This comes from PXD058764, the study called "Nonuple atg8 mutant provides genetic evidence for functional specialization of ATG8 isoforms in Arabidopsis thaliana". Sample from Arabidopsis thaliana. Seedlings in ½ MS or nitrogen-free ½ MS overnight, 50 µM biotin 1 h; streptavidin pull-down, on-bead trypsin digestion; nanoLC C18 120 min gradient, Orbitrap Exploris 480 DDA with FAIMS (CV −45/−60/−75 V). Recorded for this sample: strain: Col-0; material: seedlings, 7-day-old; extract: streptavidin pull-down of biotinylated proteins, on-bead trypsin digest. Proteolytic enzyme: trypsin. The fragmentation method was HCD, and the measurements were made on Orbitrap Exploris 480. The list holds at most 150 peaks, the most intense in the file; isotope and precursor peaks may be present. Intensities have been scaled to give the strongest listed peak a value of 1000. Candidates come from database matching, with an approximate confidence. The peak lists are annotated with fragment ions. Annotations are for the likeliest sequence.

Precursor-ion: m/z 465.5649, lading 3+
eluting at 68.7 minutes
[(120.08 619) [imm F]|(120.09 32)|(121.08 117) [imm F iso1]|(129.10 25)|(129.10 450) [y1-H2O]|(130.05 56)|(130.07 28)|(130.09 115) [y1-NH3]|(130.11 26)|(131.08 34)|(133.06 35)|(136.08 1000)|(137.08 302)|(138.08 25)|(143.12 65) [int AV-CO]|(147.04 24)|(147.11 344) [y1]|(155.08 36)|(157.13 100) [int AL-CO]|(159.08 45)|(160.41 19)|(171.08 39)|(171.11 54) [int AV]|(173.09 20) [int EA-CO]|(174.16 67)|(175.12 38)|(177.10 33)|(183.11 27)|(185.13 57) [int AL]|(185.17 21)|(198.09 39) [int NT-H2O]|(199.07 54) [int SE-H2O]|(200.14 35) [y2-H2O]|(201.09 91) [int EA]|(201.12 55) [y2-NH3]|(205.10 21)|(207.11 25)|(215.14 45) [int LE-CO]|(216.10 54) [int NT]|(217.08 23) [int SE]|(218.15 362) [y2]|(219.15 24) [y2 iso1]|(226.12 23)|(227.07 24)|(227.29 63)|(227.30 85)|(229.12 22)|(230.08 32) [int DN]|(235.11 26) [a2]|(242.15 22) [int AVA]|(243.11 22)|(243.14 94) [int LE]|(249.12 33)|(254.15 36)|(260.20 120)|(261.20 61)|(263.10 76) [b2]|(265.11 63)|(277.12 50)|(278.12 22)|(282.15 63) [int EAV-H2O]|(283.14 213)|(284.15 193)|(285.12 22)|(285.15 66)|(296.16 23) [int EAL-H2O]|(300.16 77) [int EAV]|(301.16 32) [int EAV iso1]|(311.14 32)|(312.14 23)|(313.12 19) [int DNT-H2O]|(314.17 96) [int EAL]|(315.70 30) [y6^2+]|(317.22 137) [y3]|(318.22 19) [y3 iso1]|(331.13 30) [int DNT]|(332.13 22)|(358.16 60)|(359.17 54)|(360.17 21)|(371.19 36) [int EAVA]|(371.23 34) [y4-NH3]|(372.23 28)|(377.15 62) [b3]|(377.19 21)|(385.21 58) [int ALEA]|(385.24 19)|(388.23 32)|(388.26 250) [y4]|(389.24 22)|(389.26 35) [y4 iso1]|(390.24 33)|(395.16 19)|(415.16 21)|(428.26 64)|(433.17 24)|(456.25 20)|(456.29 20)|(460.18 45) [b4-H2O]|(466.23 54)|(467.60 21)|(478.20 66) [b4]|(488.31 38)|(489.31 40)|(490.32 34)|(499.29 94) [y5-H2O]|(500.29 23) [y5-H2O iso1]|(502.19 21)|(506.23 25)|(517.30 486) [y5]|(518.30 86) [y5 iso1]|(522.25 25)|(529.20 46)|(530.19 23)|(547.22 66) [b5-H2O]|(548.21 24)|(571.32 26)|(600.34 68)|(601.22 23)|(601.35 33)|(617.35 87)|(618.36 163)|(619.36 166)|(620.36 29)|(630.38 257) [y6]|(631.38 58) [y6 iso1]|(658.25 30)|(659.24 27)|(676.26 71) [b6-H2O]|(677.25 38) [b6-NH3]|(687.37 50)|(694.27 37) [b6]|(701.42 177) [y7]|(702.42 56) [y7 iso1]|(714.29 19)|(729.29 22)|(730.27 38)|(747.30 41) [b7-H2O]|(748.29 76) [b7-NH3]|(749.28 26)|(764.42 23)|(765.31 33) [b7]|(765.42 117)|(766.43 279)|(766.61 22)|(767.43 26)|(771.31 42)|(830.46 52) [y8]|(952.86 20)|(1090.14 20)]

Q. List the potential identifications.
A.
1. FDNTSEALEAVAK	very high